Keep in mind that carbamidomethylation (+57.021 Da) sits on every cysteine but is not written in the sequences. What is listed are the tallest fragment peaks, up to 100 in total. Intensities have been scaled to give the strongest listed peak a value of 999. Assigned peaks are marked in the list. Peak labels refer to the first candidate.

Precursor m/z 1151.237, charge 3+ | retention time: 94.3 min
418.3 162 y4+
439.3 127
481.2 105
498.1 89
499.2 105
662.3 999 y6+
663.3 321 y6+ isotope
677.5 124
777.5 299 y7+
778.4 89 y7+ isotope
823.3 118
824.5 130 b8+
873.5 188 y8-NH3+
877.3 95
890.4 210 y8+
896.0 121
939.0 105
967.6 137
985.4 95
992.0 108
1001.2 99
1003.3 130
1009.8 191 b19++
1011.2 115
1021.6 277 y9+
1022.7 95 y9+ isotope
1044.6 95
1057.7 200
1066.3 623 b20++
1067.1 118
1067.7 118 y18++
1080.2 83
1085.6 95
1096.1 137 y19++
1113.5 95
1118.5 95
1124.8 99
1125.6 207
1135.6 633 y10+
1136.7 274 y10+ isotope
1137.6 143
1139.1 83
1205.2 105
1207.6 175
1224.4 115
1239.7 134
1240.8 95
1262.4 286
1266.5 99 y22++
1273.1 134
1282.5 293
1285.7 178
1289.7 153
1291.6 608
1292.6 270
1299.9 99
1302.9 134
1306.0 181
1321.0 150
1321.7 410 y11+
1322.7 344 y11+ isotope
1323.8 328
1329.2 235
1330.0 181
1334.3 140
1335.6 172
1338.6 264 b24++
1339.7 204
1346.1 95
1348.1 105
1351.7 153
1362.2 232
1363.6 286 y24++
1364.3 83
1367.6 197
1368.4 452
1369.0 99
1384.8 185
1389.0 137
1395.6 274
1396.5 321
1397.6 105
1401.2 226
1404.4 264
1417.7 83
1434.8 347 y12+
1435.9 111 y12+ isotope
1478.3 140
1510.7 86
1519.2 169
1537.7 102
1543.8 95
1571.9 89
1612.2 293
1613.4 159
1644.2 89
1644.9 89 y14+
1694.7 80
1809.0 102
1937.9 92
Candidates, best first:
1. TKPGDPMPPINLGPYDNPLLWNMLDPFGADR (confidence 0.99)
Chemical formula: C157H235N39O45S2
Theoretical neutral mass: 3450.6741 Da
Share of listed intensity explained: 36%
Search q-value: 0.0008
From protein: NADH dehydrogenase [ubiquinone] 1 beta subcomplex subunit 7 (Tb09.211.2780, Q38DM7)
Protein positions: 11-41
Precursor neutral mass: 3450.689 Da

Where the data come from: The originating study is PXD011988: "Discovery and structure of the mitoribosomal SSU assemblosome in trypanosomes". Organism: Trypanosoma brucei brucei TREU927. Protease for the digest: trypsin. Instrument used: LTQ Orbitrap Elite. Fragment m/z values are accurate only to about 0.5.